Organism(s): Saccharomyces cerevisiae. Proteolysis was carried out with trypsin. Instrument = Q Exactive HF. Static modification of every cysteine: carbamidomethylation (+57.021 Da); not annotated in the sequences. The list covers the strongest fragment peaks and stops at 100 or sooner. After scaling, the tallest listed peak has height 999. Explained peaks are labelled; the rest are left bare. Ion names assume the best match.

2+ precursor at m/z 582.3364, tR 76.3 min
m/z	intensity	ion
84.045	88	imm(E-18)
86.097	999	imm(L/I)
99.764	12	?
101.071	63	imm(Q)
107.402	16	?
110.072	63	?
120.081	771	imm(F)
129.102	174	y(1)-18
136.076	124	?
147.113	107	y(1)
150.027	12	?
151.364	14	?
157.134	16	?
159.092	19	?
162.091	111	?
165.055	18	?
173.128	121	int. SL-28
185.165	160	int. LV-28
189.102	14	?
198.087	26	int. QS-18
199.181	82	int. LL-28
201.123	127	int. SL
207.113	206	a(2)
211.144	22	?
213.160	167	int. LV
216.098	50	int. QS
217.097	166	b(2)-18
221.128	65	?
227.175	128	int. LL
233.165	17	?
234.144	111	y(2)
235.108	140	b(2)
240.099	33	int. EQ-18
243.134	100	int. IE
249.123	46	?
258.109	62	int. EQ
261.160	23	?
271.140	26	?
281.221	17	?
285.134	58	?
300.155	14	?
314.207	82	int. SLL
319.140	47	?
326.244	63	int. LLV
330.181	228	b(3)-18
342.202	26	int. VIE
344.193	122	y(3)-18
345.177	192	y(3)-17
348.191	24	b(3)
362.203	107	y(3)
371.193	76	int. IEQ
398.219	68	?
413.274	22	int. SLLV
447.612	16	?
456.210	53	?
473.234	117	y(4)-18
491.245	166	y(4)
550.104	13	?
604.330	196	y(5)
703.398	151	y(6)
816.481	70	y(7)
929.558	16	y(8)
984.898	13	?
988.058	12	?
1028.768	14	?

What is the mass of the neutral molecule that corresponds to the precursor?
The m/z less the proton mass (1.00728), all multiplied by 2, is 1162.658 Da.

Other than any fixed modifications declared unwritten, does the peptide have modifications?
No, none.

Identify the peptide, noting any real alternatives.
FSLLVIEQSK (prob. 0.99)

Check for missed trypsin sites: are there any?
It has none.

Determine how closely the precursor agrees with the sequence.
The calculated m/z equals 582.3372; accordingly, the error equals -1.3 ppm.

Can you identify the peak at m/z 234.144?
m/z 234.144 is due to y(2), that is, the last 2 residues (SK), charge 1+.

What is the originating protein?
Phosphatidylinositol transfer protein CSR1 (CSR1, Q06705), residues 202 to 211.